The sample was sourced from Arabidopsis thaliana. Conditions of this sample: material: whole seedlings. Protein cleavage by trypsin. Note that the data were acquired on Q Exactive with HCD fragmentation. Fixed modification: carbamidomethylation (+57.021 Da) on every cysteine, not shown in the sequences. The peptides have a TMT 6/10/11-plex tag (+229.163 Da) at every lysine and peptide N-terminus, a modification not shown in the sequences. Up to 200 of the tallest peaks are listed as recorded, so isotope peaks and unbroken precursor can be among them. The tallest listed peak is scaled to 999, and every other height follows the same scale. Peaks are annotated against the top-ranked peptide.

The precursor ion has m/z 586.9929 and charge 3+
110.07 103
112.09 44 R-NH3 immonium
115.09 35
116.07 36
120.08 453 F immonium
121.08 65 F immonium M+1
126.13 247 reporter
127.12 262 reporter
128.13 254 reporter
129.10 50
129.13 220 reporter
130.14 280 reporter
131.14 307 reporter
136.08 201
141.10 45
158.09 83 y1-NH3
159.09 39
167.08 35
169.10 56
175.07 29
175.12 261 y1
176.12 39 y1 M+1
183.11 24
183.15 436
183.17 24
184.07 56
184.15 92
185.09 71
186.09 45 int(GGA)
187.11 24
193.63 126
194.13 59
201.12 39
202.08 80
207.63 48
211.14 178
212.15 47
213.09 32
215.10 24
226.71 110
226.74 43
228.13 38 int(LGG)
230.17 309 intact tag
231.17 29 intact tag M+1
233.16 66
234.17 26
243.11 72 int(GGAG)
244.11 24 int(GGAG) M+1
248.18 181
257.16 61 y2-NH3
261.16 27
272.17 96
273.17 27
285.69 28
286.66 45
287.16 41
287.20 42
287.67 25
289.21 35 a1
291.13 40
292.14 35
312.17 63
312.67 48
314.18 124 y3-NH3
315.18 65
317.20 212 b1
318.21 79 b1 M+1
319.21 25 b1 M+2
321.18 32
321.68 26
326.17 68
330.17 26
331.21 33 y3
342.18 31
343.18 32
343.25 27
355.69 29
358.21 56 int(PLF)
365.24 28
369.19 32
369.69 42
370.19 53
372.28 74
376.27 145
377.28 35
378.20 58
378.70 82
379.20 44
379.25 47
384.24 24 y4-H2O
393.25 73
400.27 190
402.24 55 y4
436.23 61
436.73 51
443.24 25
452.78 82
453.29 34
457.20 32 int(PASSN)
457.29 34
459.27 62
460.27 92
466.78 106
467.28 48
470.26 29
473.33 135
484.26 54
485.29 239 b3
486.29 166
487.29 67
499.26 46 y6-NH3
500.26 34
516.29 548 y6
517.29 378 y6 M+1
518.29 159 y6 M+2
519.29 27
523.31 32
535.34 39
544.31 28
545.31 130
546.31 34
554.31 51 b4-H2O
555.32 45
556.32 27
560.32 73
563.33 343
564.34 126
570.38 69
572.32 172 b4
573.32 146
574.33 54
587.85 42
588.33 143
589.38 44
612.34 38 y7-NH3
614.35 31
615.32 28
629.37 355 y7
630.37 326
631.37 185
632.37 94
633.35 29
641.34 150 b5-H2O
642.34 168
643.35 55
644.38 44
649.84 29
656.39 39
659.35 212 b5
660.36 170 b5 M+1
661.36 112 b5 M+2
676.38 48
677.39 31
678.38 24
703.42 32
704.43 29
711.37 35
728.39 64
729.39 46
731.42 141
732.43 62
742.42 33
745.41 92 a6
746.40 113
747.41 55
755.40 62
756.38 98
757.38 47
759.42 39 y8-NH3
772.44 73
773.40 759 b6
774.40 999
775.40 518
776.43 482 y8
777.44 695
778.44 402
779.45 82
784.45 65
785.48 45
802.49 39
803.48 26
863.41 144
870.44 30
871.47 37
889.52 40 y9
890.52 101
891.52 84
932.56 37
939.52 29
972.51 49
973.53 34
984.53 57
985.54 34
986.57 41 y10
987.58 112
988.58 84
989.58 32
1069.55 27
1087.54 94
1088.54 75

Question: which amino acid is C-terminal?
The residue is arginine (R).

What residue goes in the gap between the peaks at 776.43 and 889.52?
Gap 113.09: leucine or isoleucine (L/I), residue mass 113.08.

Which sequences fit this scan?
SPASSNPLFLGGAGVR (99%)

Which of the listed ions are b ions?
b1, b3, b4, b5 and b6.

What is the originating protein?
Chalcone--flavanone isomerase 1 (CHI1, P41088), residues 32 to 47; number of other genes with the same peptide: 3.

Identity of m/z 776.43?
m/z 776.43 is due to y8, that is, the last 8 residues (FLGGAGVR), charge 1+.